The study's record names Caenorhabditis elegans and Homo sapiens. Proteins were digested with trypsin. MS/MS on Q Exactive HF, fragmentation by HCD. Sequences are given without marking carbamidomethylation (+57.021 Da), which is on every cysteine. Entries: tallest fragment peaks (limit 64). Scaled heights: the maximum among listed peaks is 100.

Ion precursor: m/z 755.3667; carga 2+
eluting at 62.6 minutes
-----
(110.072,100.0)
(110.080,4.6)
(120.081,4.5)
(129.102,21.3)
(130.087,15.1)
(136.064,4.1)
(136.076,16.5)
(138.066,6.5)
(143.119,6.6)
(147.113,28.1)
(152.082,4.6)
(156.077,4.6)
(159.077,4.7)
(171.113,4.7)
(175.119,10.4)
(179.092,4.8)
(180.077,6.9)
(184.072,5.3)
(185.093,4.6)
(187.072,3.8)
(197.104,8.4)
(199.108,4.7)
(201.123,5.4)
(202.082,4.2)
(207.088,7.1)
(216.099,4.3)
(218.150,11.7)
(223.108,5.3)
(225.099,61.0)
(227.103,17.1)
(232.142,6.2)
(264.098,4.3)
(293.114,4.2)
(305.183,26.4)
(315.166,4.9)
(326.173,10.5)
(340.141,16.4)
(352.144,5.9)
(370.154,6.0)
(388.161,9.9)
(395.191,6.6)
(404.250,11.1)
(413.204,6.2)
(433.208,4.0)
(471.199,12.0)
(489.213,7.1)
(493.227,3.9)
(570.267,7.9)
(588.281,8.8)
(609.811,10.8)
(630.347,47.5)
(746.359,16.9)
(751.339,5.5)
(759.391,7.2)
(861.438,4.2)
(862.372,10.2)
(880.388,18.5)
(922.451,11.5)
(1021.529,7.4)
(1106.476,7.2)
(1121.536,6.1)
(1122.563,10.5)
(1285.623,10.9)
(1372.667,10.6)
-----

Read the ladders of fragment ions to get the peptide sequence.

The precursor sits at m/z 755.3667 with charge 2+, so the neutral mass is 1508.719 Da.

y ladder as read from the C-terminus, with water plus a proton (19.018) as the base:
y1 147.113: +128.095 = K
y2 218.150: +71.037 = A
y3 305.183: +87.033 = S
y4 404.250: +99.067 = V
y6 630.347: +226.097 = possibly E + P
y7 759.391: +129.044 = E
y8 922.451: +163.060 = Y
y9 1021.529: +99.078 = V
y10 1122.563: +101.034 = T
y11 1285.623: +163.060 = Y
y12 1372.667: +87.044 = S
The last y ion falls 137.06 short of MH+, which corresponds to H

b series read N-terminus first; origin at a proton (1.007):
b2 225.099: +224.092 = possibly H + S
b3 388.161: +163.062 = Y
b4 489.213: +101.052 = T
b5 588.281: +99.068 = V
b6 751.339: +163.058 = Y
b7 880.388: +129.049 = E
b9 1106.476: +226.088 = possibly E + P

That gives HSYTVYE[226.088]VSAK; these steps do not settle the rest.

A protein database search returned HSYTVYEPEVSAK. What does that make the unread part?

226.088: PE, 226.095 by calculation
Total: 1508.715 Da calculated, 1508.719 Da from the precursor.

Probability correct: 0.99
Ion assignments: 110.072 -> imm(H), 129.102 -> y1-H2O+, 130.087 -> y1-NH3+, 136.076 -> imm(Y), 147.113 -> y1+, 159.077 -> int SA, 197.104 -> a2+, 199.108 -> int EP-CO, 201.123 -> y2-NH3+, 207.088 -> b2-H2O+, 218.150 -> y2+, 225.099 -> b2+, 227.103 -> int EP, 293.114 -> int YE, 305.183 -> y3+, 326.173 -> int PEV, 370.154 -> b3-H2O+, 388.161 -> b3+, 404.250 -> y4+, 413.204 -> int PEVS, 471.199 -> b4-H2O+, 489.213 -> b4+, 493.227 -> int TVYE, 570.267 -> b5-H2O+, 588.281 -> b5+, 630.347 -> y6+, 746.359 -> p-H2O++, 751.339 -> b6+, 759.391 -> y7+, 862.372 -> b7-H2O+, 880.388 -> b7+, 922.451 -> y8+, 1021.529 -> y9+, 1106.476 -> b9+, 1122.563 -> y10+, 1285.623 -> y11+, 1372.667 -> y12+